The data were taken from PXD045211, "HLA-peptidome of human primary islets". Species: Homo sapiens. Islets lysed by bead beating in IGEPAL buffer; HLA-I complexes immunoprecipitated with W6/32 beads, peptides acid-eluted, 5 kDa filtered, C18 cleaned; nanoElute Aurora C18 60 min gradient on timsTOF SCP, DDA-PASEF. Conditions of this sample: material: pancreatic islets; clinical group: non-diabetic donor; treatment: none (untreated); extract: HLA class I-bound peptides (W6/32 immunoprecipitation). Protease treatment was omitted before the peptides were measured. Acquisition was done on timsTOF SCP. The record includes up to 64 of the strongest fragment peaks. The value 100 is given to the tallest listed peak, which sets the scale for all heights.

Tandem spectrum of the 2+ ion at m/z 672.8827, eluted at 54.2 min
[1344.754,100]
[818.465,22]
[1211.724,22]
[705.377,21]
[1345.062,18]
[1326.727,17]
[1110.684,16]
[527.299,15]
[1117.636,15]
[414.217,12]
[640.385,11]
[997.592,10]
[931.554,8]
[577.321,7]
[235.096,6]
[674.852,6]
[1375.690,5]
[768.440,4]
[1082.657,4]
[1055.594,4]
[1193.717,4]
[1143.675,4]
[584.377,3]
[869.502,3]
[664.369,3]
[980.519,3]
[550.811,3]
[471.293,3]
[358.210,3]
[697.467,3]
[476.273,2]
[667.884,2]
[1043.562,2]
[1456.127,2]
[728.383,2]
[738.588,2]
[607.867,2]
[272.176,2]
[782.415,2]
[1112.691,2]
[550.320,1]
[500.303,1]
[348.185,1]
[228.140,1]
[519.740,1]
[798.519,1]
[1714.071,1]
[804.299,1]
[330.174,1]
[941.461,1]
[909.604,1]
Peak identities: parent at 1344.754, y7 at 818.465, b10 at 1211.724, y6 at 705.377, b9 at 1110.684, b4 at 527.299, y9 at 1117.636, b3 at 414.217, b5 at 640.385, b8 at 997.592, y8 at 931.554, y5 at 577.321, y2 at 235.096, b6 at 768.440, b10-H2O at 1193.717, b7 at 869.502, parent-NH3++ at 664.369, y9-NH3++ at 550.811, internal-IQTK at 471.293, internal-QTK at 358.210, y4 at 476.273, y9-H2O++ at 550.320, y3 at 348.185, b2 at 228.140, y3-H2O at 330.174
Potential peptides:
1) INWLIQTKITD [99%]
Theoretical neutral mass: 1343.7449 Da | Precursor mass error: +4.4 ppm | Intensity explained: 76% | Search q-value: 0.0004 | Protein match: Pro-glucagon (GCG, P01275) | Taxon: Homo sapiens | Neutral mass: 1343.751 Da